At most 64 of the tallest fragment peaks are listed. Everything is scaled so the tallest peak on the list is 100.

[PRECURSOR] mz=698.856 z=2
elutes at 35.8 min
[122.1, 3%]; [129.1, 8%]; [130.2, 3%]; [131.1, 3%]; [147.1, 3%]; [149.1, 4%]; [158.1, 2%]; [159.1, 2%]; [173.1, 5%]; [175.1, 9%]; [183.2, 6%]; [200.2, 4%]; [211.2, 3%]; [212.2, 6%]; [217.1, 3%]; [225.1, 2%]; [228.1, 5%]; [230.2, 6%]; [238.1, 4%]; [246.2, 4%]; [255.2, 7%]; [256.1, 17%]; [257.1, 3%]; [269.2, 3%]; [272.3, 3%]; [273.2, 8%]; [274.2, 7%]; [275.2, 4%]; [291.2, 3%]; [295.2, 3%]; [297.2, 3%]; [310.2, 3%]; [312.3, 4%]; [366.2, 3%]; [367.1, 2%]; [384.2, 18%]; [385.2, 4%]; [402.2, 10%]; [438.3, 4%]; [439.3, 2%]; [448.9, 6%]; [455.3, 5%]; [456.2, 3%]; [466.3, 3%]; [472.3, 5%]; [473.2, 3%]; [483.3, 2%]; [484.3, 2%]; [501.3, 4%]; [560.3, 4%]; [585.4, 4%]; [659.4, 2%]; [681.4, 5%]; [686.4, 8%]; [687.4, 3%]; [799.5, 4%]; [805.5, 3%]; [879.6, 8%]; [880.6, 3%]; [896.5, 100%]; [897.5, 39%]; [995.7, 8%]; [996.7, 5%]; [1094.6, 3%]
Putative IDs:
- DGTQVPITIC(cam)HR (prob. 0.99)
Chemical formula: C58H97N19O19S | Calculated mass: 1395.6929 Da | Intensity explained: 63% | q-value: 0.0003 | From protein: Prolyl endopeptidase-like (Tb07.26A24.30, Q57XB0) | Protein's organism: Trypanosoma brucei
Annotation:
y7 896.5
y7 iso1 897.5
b4-18 384.2
b3-18 256.1
b4 402.2
y1 175.1
y5 686.4
y8 995.7
y7-17 879.6
y3-17 455.3
y3 472.3
b2 173.1
y8 iso1 996.7
y2 312.3
y4 585.4
a3 246.2
y6 799.5
b5 501.3
y7-17 iso1 880.6
y2-17 295.2
y5 iso1 687.4
b5-18 483.3
y1-17 158.1

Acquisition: Organism: Trypanosoma brucei. Sample conditions: strain: procyclic form 29-13; material: mitochondrial extract; extract: streptavidin pulldown of biotinylated proteins; genotype: RESC8-TurboID, RESC14 RNAi. Digestion was done with trypsin. MS instrument: Orbitrap Fusion Lumos | fragmentation: HCD. MS2 resolution: low (0.5 m/z tolerance).